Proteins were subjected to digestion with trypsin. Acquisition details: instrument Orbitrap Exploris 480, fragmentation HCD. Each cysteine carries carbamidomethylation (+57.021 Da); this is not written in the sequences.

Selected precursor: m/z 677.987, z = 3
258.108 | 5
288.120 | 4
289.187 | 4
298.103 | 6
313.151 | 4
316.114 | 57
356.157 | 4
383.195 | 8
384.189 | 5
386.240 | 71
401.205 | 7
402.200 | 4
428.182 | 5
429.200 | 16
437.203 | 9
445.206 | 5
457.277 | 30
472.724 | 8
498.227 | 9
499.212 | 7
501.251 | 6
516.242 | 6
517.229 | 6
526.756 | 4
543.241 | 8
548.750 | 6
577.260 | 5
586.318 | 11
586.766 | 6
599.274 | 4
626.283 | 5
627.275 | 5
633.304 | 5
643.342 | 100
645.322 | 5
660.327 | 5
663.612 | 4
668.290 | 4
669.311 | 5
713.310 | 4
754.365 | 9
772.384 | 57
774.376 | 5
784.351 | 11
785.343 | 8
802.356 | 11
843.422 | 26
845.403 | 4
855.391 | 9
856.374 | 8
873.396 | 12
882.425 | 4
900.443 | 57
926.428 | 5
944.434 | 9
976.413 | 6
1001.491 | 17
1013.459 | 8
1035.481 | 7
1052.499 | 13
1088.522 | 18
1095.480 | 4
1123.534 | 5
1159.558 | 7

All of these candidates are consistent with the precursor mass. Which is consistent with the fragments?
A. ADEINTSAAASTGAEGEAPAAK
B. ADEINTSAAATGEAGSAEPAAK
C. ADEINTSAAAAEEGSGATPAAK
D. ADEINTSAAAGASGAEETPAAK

A, ADEINTSAAASTGAEGEAPAAK.

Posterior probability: 99%
Matched peaks: 258.108 internal-GAE | 288.120 a3 | 289.187 y3 | 298.103 b3-H2O | 316.114 b3 | 386.240 y4 | 401.205 a4 | 429.200 b4 | 457.277 y5 | 501.251 y11++ | 543.241 b5 | 586.318 y6 | 626.283 b6-H2O | 643.342 y7 | 713.310 b7-H2O | 772.384 y8 | 784.351 b8-H2O | 802.356 b8 | 843.422 y9 | 845.403 a9 | 855.391 b9-H2O | 856.374 b9-NH3 | 873.396 b9 | 882.425 y10-H2O | 900.443 y10 | 926.428 b10-H2O | 944.434 b10 | 1001.491 y11 | 1013.459 b11-H2O | 1088.522 y12 | 1159.558 y13